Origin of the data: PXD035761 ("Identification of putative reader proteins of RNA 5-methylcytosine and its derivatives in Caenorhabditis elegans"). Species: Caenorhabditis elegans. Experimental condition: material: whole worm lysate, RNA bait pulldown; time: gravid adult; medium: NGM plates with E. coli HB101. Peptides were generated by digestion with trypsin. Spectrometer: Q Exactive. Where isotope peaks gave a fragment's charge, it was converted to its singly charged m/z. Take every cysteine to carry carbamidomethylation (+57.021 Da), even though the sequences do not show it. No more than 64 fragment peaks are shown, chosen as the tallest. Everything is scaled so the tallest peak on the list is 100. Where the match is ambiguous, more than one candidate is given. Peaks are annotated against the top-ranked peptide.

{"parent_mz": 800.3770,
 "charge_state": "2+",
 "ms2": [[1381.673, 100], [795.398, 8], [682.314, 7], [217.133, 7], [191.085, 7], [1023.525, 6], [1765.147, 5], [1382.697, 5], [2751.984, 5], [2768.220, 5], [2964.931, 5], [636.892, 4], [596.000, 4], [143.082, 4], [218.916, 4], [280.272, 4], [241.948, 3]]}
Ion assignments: y5 at 682.314, y6 +L at 795.398, y11 at 1381.673, a2 at 191.085
Top candidate: SMPFDNLLEQYSR
How sure: strong, 90%
Other possibilities: -
Theoretical neutral mass: 1598.7399 Da | Precursor mass error: -0.3 ppm | Share of listed intensity explained: 67% | Protein match: Methylmalonic aciduria type A homolog, mitochondrial (mmaa-1, Q22111) | Species: Caenorhabditis elegans | Precursor neutral mass: 1598.739 Da